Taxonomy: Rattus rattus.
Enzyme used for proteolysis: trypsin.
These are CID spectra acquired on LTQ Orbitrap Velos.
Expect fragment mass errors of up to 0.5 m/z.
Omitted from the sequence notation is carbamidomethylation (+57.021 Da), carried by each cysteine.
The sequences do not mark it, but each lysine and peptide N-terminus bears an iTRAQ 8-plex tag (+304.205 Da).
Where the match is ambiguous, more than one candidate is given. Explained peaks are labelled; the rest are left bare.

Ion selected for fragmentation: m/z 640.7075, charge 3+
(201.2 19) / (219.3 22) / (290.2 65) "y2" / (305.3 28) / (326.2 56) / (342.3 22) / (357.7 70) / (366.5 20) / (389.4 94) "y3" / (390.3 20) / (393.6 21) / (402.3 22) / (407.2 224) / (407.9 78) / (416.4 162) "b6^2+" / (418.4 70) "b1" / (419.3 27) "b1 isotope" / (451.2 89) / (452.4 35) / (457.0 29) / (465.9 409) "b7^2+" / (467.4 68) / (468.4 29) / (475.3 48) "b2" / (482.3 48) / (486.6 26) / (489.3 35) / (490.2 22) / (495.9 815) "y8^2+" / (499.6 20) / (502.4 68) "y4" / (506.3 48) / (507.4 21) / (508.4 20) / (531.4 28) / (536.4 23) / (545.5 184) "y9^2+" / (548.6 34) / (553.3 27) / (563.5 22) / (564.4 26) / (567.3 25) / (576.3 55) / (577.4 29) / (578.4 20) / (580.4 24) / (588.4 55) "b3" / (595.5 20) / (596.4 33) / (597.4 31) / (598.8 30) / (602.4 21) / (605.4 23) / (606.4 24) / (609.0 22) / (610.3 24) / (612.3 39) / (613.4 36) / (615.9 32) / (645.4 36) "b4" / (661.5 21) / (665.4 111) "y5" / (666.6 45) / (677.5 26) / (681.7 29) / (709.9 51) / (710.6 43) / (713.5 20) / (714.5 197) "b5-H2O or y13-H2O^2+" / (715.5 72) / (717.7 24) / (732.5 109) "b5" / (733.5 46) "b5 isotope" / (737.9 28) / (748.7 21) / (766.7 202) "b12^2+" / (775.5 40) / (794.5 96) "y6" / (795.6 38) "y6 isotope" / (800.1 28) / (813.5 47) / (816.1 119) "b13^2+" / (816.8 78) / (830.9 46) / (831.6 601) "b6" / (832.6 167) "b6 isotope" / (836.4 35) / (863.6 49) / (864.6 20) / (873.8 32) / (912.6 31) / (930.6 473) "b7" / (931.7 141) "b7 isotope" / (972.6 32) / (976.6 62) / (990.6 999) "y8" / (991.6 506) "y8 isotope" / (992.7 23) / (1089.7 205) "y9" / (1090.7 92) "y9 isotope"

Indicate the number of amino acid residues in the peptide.
It contains 15 residues.

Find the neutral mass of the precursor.
A neutral mass of 1919.101 Da follows from (m/z − 1.00728) × 3.

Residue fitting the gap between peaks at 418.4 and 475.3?
The spacing of 56.9 matches glycine (G), whose residue mass is 57.0.

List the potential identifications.
LGLGSVVPVEYLVDR, 99%

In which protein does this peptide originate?
Lysine-specific demethylase (Kdm3b, A0A8I5ZXX2, Rattus norvegicus), residues 130 to 144.